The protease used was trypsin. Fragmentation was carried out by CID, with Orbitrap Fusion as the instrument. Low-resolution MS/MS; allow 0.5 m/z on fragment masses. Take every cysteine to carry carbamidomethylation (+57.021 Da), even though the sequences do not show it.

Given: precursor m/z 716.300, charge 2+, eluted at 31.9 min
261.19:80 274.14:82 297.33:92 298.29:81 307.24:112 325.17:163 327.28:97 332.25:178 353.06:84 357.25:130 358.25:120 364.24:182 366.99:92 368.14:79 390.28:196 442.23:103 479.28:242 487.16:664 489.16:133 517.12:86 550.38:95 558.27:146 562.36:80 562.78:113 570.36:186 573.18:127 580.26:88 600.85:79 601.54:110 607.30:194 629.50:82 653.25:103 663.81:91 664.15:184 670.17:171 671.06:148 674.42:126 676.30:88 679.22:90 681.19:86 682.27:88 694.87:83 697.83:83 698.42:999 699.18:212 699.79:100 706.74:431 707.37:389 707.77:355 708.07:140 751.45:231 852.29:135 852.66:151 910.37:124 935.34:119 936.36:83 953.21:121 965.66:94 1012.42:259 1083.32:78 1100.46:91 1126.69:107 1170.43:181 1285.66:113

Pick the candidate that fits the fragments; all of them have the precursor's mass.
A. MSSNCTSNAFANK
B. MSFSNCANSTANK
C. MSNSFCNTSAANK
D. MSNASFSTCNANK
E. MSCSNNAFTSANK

Result: A, MSSNCTSNAFANK. Matched b and y fragment ions: 15 for A, 6 for B, 8 for C, 7 for D and 7 for E.

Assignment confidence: 99%
Annotation:
- 261.19: y2+
- 332.25: y3+
- 479.28: y4+
- 550.38: y5+
- 751.45: y7+
- 852.29: y8+
- 1012.42: y9+
- 1126.69: y10+
- 607.30: y11++
- 580.26: b5+
- 681.19: b6+
- 953.21: b9+
- 1100.46: b10+
- 1285.66: b12+
- 935.34: b9-H2O+
- 1083.32: b10-NH3+
- 664.15: b6-NH3+ or y6+
- 707.37: p-H2O++